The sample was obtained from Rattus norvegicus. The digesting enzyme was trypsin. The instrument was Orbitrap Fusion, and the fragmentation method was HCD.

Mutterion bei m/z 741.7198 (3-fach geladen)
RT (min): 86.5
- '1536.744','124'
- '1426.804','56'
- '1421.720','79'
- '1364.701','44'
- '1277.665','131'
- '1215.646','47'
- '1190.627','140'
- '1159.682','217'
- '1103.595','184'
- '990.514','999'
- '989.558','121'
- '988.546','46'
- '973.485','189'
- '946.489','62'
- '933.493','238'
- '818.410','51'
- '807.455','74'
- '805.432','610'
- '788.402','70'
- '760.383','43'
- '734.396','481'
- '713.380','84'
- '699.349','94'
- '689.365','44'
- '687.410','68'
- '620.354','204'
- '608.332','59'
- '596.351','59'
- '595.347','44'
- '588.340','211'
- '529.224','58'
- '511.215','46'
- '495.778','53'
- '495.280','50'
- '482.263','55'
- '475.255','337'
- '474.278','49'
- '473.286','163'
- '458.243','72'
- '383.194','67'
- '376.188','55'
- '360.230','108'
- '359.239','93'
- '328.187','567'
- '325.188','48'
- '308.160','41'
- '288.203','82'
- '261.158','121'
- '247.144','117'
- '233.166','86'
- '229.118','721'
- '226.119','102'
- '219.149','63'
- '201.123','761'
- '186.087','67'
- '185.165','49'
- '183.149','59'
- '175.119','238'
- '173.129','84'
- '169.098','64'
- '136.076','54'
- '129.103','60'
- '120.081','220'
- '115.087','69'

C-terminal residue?
Arginine (R).

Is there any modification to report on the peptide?
No.

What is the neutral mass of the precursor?
Evaluating 3 × (m/z − 1.00728) gives 2222.138 Da.

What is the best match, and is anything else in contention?
DIVFLVDGSSSLGQANFNAIR
Probability: 99%

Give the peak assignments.
y1	175.119
y2	288.203
y3	359.239
y4	473.286
y5	620.354
y6	734.396
y7	805.432
y8	933.493
y9	990.514
y10	1103.595
y11	1190.627
y12	1277.665
y13	1364.701
y14	1421.720
y15	1536.744
y16 2+	818.410
b2	229.118
b3	328.187
b4	475.255
b5	588.340
b6	687.410
b9	946.489
y7-NH3	788.402
y9-NH3	973.485
a2	201.123
internal GQ	186.087
internal VF-CO	219.149
internal FL-CO	233.166
internal VF	247.144
internal FL	261.158
internal IVF	360.230
imm. F	120.081

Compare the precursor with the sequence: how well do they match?
Referenced to the computed m/z of 741.7183, the error is +2.0 ppm.

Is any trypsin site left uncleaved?
The peptide contains none.

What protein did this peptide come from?
Collagen alpha-3(VI) chain (Col6a3, A0A8I6AHL9), residues 445 to 465 (not unique: other genes encoding it, 1).